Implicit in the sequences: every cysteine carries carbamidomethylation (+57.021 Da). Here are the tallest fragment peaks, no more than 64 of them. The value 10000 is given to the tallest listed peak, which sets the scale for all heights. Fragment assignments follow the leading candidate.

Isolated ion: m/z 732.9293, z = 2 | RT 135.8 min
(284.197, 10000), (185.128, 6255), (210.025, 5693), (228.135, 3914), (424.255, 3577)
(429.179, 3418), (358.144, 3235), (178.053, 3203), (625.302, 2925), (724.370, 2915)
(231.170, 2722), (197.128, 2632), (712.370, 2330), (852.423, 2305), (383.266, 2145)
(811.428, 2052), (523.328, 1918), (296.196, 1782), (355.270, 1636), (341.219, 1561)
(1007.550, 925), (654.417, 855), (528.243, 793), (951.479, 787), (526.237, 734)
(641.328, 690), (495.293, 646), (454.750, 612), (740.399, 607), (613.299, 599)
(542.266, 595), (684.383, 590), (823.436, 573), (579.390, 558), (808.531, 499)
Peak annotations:
185.128,b2
231.170,y2
284.197,b3
296.196,internal VVP
341.219,y3-H2O
355.270,a4
358.144,internal PEM
383.266,b4
424.255,internal PVVQ
429.179,internal PEMA
625.302,internal PEMAPV
654.417,y6
740.399,b7
811.428,b8
1007.550,b10
Match: LAVVPEMAPVVQVL, 99%
Mods: none | Source protein: Alpha-2-macroglobulin (LOC106580921, A0A1S3NRT6) | Species: Salmo salar | Specificity: one end was not made by the enzyme | Order not fixed by the main ion series: L1-A2, P5-M7, P9-V10, V11-Q12, V13-L14

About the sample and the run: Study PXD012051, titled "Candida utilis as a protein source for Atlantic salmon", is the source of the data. Organism(s): Salmo salar. Experimental condition: material: blood plasma. Protein digestion was performed with trypsin. For these measurements the instrument was Q Exactive.